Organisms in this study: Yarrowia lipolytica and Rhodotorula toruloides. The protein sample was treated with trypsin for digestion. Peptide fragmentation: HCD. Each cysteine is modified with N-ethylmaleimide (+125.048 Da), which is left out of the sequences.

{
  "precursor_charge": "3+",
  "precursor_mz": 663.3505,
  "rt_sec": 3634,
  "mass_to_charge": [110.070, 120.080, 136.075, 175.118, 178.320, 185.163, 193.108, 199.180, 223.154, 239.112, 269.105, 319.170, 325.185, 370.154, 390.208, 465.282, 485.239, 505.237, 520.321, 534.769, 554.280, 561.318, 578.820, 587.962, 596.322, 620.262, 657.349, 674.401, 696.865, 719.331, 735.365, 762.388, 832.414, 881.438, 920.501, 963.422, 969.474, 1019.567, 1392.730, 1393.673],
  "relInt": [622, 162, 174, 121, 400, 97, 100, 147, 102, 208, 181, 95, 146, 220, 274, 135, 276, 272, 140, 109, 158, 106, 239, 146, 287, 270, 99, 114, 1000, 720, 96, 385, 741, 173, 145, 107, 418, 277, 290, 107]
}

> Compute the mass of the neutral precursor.
Subtract 1.00728 from the m/z and multiply the result by 3: 1987.030 Da.

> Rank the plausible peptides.
1. LLTHMPGGLVHIVDDQSR 99%

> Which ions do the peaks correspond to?
175.118	y1
390.208	y3
505.237	y4
620.262	y5
719.331	y6
832.414	y7
969.474	y8
485.239	y8²⁺
534.769	y9²⁺
1392.730	y13
696.865	y13²⁺
762.388	y14²⁺
554.280	y15³⁺
881.438	y16²⁺
587.962	y16³⁺
465.282	b4
596.322	b5
920.501	b9
1019.567	b10
578.820	b11²⁺
199.180	a2
657.349	p-H2O³⁺
239.112	internal TH
269.105	internal HM
325.185	internal PGGL
370.154	internal THM
561.318	internal PGGLVH
110.070	imm(H)